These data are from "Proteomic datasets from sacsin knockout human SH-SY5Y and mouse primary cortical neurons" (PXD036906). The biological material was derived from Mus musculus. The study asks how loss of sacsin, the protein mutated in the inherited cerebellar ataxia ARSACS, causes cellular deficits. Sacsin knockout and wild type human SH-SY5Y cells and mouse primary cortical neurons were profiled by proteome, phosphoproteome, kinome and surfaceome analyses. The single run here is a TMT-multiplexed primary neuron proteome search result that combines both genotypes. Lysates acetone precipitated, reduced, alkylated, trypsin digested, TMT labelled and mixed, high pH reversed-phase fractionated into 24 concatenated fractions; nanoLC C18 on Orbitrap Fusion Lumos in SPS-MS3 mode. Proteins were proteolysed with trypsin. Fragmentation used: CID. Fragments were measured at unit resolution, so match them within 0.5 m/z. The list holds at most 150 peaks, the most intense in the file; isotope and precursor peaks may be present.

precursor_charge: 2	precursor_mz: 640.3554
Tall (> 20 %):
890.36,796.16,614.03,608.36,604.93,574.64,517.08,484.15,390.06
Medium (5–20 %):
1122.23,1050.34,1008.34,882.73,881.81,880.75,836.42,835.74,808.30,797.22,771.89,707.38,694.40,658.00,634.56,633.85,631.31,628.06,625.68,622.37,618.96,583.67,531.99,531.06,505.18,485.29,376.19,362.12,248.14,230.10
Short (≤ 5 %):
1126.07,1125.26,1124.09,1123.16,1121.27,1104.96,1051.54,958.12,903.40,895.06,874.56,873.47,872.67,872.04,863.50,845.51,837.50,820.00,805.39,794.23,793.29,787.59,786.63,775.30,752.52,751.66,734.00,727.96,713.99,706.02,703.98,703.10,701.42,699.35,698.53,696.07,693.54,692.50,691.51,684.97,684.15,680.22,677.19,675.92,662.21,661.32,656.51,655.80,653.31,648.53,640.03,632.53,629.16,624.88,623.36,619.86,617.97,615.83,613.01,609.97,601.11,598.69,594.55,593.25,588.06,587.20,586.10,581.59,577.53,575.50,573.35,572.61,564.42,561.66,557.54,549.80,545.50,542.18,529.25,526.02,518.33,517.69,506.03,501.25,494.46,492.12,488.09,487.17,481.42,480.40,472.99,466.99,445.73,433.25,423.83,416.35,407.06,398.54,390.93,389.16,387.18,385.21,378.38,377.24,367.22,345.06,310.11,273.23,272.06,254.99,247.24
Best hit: (+229.16)-C(+57.02)PPPDVLPR
How sure: 0.90
Mods: a TMT 6/10/11-plex tag on the N-terminus and carbamidomethylation on C1
Calculated monoisotopic mass: 1278.6957 Da
Mass error: +0.4 ppm
Share of listed intensity explained: 33%
Cleavages seen: 4 of 8
Species: Mus musculus
Observed mass: 1278.696 Da
Order not fixed by the main ion series: P3-D5, V6-L7, P8-R9
Annotated peaks: 254.99 is y2-NH3 | 362.12 is a1 | 390.06 is b1 | 390.93 is b1 iso1 | 484.15 is y4 | 485.29 is y4 iso1 | 487.17 is b2 | 631.31 is p-H2O(2+) | 793.29 is y7 | 794.23 is y7 iso1 | 796.16 is b5 | 797.22 is b5 iso1 | 890.36 is y8 | 1008.34 is b7